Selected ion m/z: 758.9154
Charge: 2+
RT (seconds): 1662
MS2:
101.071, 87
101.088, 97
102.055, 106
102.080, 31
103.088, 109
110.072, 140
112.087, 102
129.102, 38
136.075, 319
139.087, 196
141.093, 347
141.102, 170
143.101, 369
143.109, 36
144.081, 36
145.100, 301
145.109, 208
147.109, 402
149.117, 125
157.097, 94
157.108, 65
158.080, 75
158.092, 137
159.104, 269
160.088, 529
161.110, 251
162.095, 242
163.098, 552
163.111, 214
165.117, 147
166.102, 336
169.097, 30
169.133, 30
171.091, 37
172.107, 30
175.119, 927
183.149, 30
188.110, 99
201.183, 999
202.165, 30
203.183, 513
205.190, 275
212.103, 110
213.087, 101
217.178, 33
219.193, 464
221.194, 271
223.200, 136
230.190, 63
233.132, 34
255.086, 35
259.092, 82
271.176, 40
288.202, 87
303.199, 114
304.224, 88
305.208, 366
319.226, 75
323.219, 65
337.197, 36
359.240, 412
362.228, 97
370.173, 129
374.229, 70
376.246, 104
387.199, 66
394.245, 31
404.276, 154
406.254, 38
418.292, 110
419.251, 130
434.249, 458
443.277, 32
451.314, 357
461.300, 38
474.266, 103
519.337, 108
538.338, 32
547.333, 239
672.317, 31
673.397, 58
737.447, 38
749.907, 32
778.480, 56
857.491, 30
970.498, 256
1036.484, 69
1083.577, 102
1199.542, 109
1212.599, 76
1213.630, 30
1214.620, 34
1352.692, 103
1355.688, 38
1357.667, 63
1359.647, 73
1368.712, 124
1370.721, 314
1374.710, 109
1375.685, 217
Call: (itraq8)-EIPNVGEDALR, probability 0.99
PTMs: an iTRAQ 8-plex tag on the N-terminus
Molecular formula: C58[13C]7H109N18[15N]O22
Calculated monoisotopic mass: 1515.8200 Da
Explained intensity: 21%
Bond coverage: 7 of 10
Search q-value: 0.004
Source protein: DNA-directed RNA polymerase subunit beta (rpoB, B0JGK6)
Residues: 717-727
Organism: Microcystis aeruginosa
Measured neutral mass: 1515.816 Da
Residues the ladder does not order: P3-V5, G6-E7
Labelled peaks: 102.055 = immonium E, 112.087 = immonium R-NH3, 157.108 = y1-H2O, 158.092 = y1-NH3, 175.119 = y1, 271.176 = y2-NH3, 288.202 = y2, 359.240 = y3, 406.254 = a1, 434.249 = b1, 474.266 = y4, 519.337 = a2, 547.333 = b2, 749.907 = prec-H2O++, 857.491 = b5, 970.498 = y9, 1083.577 = y10, 1212.599 = b9-NH3

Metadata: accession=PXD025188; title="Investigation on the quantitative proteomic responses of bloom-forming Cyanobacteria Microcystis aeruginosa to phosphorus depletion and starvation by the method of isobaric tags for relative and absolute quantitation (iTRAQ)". Sample: Microcystis aeruginosa. Conditions of this sample: strain: FACHB-905; material: cells; medium: BG-11 with varied phosphorus; time: 7 days; mixed conditions: phosphorus 5.4 mg/L (2 replicates), 0.054 mg/L (3 replicates), 0 mg/L (3 replicates); fraction: SCX fraction 9. Enzymatic digestion was performed using trypsin. Acquisition details: instrument Q Exactive HF, fragmentation HCD.